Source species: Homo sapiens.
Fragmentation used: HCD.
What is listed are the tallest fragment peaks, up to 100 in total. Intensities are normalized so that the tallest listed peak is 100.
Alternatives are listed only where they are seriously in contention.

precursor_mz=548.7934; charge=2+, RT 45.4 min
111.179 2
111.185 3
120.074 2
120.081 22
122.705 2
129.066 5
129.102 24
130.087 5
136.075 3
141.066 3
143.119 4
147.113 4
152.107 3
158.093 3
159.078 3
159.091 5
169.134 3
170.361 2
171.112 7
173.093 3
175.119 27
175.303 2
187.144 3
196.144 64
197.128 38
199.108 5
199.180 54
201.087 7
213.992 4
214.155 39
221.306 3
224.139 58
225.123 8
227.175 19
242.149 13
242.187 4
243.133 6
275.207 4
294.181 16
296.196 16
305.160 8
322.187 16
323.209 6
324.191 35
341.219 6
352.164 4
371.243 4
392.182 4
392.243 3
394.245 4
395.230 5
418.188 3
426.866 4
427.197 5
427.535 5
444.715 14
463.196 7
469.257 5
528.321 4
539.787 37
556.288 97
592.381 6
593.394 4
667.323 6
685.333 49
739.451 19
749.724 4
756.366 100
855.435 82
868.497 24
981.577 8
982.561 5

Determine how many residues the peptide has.
The peptide has 9 residues.

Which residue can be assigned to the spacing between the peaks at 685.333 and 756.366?
It works out to 71.033, which fits alanine (A) (residue mass 71.037).

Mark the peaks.
y6 = 756.366, y4 = 556.288, y7 = 855.435, b2-H2O = 224.139, y5 = 685.333, a2 = 214.155, prec-H2O++ = 539.787, b3-NH3 = 324.191, y1 = 175.119, imm F = 120.081, y2 = 322.187, b2 = 242.149, b2-NH3 = 225.123, y2-NH3 = 305.160, internal-VA = 171.112, internal-AE = 201.087, b3-H2O = 323.209, b3 = 341.219, y5-H2O = 667.323, y3 = 469.257, b4-NH3 = 395.230, b4-H2O = 394.245, internal-VA-CO = 143.119, y1-NH3 = 158.093, internal-AE-CO = 173.093

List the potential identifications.
1) QLVAESFFR (prob. 99%)

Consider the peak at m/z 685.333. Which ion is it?
The identity of the m/z 685.333 peak is y5: the last 5 residues (ESFFR), charge 1+.

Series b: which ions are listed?
b2 and b3.